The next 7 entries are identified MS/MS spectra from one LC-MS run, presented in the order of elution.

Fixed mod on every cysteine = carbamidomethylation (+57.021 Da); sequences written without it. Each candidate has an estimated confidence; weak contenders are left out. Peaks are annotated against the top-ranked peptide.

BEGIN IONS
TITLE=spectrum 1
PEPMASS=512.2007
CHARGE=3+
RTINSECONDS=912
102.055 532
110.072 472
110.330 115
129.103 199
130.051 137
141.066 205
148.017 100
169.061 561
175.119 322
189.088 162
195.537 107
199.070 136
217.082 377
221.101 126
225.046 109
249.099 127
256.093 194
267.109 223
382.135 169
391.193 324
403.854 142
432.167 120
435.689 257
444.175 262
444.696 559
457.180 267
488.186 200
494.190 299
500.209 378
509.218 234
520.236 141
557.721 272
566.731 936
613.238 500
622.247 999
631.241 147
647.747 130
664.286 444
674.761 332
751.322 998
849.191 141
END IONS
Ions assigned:
y(1) +R	175.12
y(3) +SE	391.19
y(4) +E	520.24
y(6) +GS	664.29
y(7) +S	751.32
y(8)^2+ +H	444.70
y(9)^2+ +E	509.22
y(10)^2+ +D	566.73
y(11)^2+ +E	631.24
y(12)^2+ +S	674.76
y(8)-18^2+	435.69
y(9)-18^2+	500.21
y(10)-18^2+	557.72
y(11)-18^2+	622.25
b(2)-18	169.06
b(3)-18	256.09
a(1)	102.06
internal SE-28	189.09
internal SE-18	199.07
internal SE	217.08
internal EH-18	249.10
internal EH	267.11
internal DEH	382.14
immonium H	110.07
Peptide call: EGSEDEHSGSESER [0.99]
Modifications: none
Chemical formula: C57H87N19O31
Matched intensity: 75%
Bonds covered: 10 of 13
Protein: RNA polymerase II-associated factor 1 homolog (PAF1, Q8N7H5)
Location: 407-420
Residues the ladder does not order: E1-G2, G9-S10, S12-E13

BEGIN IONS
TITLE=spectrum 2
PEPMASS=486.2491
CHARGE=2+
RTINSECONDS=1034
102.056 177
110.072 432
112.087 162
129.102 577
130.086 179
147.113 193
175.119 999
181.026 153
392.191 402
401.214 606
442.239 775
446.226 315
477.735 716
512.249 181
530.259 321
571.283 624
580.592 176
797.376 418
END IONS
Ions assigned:
y(1) +R	175.12
y(3) +PE	401.21
y(4) +E	530.26
b(4)	442.24
b(5) +E	571.28
b(7) +PE	797.38
y(4)-18	512.25
precursor-17^2+	477.74
immonium E	102.06
immonium R-17	112.09
Peptide call: RVADEPER [0.90]
Modifications: none
Chemical formula: C39H66N14O15
Matched intensity: 67%
Bonds covered: 3 of 7
Protein: MAP/microtubule affinity-regulating kinase 4 (MARK4, Q96L34)
Location: 626-633
Residues the ladder does not order: R1-D4, P6-E7

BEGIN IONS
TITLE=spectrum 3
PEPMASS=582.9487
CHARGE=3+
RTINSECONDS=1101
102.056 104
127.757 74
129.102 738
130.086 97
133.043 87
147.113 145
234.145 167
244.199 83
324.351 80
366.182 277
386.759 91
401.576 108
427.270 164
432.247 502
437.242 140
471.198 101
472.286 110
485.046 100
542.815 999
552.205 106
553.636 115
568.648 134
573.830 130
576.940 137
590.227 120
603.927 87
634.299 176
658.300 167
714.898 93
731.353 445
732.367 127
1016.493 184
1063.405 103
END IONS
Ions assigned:
y(1) +K	147.11
y(2) +S	234.15
y(4) +PT	432.25
y(6) +SD	634.30
y(7) +P	731.35
y(7)^2+	366.18
b(4)	427.27
b(9)	1016.49
b(12)^2+ +PSD	658.30
y(1)-18	129.10
y(1)-17	130.09
precursor-18^3+	576.94
immonium E	102.06
immonium C(cam)	133.04
Peptide call: KGQIKEDGCPSDPTSK [0.90]
Modifications: only the fixed ones
Chemical formula: C71H119N21O28S
Matched intensity: 54%
Bonds covered: 6 of 15
Protein: Zinc finger protein 131 (ZNF131, P52739)
Location: 227-242
Residues the ladder does not order: K1-I4, K5-C9, S11-D12, P13-T14

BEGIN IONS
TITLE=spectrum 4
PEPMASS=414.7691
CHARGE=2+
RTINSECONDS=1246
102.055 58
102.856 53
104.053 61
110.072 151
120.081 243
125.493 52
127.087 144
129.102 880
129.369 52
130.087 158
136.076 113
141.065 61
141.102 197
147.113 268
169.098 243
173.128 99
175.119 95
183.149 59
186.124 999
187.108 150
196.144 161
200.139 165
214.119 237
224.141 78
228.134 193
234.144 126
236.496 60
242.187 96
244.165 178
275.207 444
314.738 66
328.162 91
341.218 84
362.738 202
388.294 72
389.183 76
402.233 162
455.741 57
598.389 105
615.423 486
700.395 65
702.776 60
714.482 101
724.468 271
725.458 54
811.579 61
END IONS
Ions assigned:
y(1) +K	147.11
y(2) +K	275.21
y(3) +I	388.29
y(5) +NL	615.42
y(6) +V	714.48
b(2) +NV	214.12
b(3) +N	328.16
y(1)-18	129.10
y(1)-17	130.09
y(5)-17	598.39
a(2)	186.12
internal NLI	341.22
Peptide call: NVNLIKK [0.99]
Modifications: none
Chemical formula: C37H69N11O10
Matched intensity: 50%
Bonds covered: 6 of 6
Protein: WD repeat-containing protein 43 (WDR43, Q15061)
Location: 486-492
Residues the ladder does not order: none

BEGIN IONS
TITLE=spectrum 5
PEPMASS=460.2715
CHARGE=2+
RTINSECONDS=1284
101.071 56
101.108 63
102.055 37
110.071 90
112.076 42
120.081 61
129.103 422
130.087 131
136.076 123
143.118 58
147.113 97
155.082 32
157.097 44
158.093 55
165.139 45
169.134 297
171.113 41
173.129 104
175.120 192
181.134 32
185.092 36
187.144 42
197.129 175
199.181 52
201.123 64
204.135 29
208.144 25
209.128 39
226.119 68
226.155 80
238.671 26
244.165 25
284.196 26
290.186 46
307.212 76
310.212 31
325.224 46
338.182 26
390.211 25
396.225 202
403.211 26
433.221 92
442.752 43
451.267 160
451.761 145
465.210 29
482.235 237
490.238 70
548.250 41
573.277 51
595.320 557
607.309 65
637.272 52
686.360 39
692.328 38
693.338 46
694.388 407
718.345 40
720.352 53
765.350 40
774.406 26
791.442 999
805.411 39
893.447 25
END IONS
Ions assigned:
y(1) +R	175.12
y(2) +Y	338.18
y(4) +GS	482.24
y(5) +L	595.32
y(6) +V	694.39
y(7) +P	791.44
y(7)^2+	396.23
b(2) +KP	226.16
b(3) +V	325.22
y(1)-17	158.09
y(4)-17	465.21
b(2)-18	208.14
b(2)-17	209.13
b(3)-18	307.21
a(1)	101.11
precursor-18^2+	451.27
precursor-17^2+	451.76
internal LG-28	143.12
internal PV-28	169.13
internal LG	171.11
internal PV	197.13
internal PVL	310.21
immonium Y	136.08
Peptide call: KPVLGSYR [0.99]
Modifications: none
Chemical formula: C42H70N12O11
Matched intensity: 63%
Bonds covered: 6 of 7
Protein: Cytoskeleton-associated protein 2 (CKAP2, Q8WWK9)
Location: 173-180
Residues the ladder does not order: G5-S6

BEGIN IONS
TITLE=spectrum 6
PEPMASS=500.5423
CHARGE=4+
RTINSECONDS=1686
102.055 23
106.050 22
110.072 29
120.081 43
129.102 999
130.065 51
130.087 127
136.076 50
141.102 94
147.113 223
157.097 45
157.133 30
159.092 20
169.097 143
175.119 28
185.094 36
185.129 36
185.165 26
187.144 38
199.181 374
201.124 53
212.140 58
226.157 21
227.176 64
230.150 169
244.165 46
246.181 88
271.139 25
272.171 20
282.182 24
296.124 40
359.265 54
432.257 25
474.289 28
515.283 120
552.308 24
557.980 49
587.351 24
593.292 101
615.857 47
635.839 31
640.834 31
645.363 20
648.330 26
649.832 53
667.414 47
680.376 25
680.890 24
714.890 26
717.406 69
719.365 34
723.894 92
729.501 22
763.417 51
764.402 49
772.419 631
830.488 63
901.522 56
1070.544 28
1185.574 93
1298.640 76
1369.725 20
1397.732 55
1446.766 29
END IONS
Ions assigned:
y(1) +K	147.11
y(2) +V	246.18
y(3) +L	359.27
y(4) +D	474.29
y(10)^2+	587.35
y(11)^2+ +G	615.86
y(12)^2+ +E	680.38
y(13) +S	1446.77
y(13)^2+	723.89
y(14)^2+ +P	772.42
y(14)^3+	515.28
y(15)^3+ +K	557.98
b(2) +LI	227.18
y(1)-18	129.10
y(1)-17	130.09
y(13)-18^2+	714.89
y(14)-18^2+	763.42
a(2)	199.18
immonium E	102.06
Peptide call: LITKPSEGTTLRVEDLVK [0.99]
Modifications: none
Chemical formula: C88H155N23O29
Matched intensity: 59%
Bonds covered: 11 of 17
Protein: Double-strand break repair protein MRE11 (MRE11, P49959)
Location: 417-434
Residues the ladder does not order: T9-E14
Probably mixed in: SGKAPILIATDVASR (3+, m/z 500.29): y(1) 175.12, y(4) 432.26, y(6) 648.33, b(7) 667.41, y(7) 719.37

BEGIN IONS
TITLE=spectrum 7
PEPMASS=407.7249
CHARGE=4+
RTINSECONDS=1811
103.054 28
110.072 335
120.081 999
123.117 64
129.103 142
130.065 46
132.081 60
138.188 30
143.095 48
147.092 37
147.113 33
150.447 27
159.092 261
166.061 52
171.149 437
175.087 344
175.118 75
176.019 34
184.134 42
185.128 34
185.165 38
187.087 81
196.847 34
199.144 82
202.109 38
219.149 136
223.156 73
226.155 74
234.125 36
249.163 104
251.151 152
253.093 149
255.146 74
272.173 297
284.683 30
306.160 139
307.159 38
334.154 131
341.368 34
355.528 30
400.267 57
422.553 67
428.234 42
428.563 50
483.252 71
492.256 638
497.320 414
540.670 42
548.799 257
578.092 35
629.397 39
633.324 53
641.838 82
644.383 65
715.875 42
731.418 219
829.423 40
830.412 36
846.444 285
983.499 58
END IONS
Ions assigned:
y(1) +R	175.12
y(2) +P	272.17
y(3) +K	400.27
y(4) +P	497.32
y(4)^2+	249.16
y(5) +F	644.38
y(6) +S	731.42
y(7) +D	846.44
y(8) +H	983.50
y(8)^2+	492.26
y(9)^2+ +L	548.80
y(10)^2+ +W	641.84
b(2) +VV	199.14
y(2)-17	255.15
y(7)-17	829.42
y(8)-18^2+	483.25
y(10)-17^2+	633.32
a(2)	171.15
internal LH-28	223.16
internal PK	226.16
internal LH	251.15
internal HD	253.09
internal FW-28	306.16
internal FW	334.15
immonium H	110.07
immonium F	120.08
immonium W	159.09
Peptide call: VVFWLHDSFPKPR [0.99]
Modifications: none
Chemical formula: C80H114N20O17
Matched intensity: 75%
Bonds covered: 11 of 12
Protein: Protein ENL (MLLT1, Q03111)
Location: 51-63
Residues the ladder does not order: none

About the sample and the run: Taxonomy: Homo sapiens. Whole-cell lysates or FLAG immunoprecipitates were gel-separated, reduced, alkylated and digested in-gel with trypsin. Analysis used EASY-nLC 1000 nano-LC-MS/MS on a Q Exactive Plus. Sample conditions: strain: HEK293; material: cultured cells; genotype: expressing SELENON R189* nonsense variant (FLAG-tagged); treatment: sodium selenite; dose: 1 µM; extract: whole-cell lysate, gel-separated. The proteins underwent trypsin digestion. The method of fragmentation was HCD.